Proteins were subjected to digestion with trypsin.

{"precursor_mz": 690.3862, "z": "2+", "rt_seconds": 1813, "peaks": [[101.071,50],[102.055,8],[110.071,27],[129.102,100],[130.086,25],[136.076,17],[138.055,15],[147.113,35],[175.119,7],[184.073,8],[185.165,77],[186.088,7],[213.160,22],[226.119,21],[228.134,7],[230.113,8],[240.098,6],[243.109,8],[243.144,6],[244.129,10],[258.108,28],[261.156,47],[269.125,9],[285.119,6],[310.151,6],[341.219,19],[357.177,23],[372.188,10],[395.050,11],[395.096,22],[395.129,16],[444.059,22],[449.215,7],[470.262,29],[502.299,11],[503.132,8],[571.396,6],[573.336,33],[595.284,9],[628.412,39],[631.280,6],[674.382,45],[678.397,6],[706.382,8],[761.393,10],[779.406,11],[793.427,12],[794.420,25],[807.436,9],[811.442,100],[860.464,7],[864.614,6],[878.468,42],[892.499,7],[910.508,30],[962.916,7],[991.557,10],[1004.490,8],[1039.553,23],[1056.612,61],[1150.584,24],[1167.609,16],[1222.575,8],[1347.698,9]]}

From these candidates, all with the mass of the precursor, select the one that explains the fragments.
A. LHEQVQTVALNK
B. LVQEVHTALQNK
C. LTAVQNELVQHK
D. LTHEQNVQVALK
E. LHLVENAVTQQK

Select B (LVQEVHTALQNK).

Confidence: very high
What each peak is: Imm-Q at 101.07, Imm-E at 102.06, Imm-H at 110.07, y_1-H2O at 129.10, y_1-NH3 at 130.09, y_1 at 147.11, a_2 at 185.17, b_2 at 213.16, int VQ at 228.13, int QE-CO at 230.11, int QE-H2O at 240.10, int QN at 243.11, y_2-H2O at 243.14, y_2-NH3 at 244.13, int QE at 258.11, y_2 at 261.16, int HTA at 310.15, b_3 at 341.22, int VQE at 357.18, y_3-NH3 at 372.19, b_4 at 470.26, y_4 at 502.30, y_5 at 573.34, y_6 at 674.38, a_6 at 678.40, b_6 at 706.38, y_7-H2O at 793.43, y_7-NH3 at 794.42, b_7 at 807.44, y_7 at 811.44, b_8-H2O at 860.46, b_8 at 878.47, y_8-H2O at 892.50, y_8 at 910.51, b_9 at 991.56, y_9 at 1039.55, y_10-NH3 at 1150.58, y_10 at 1167.61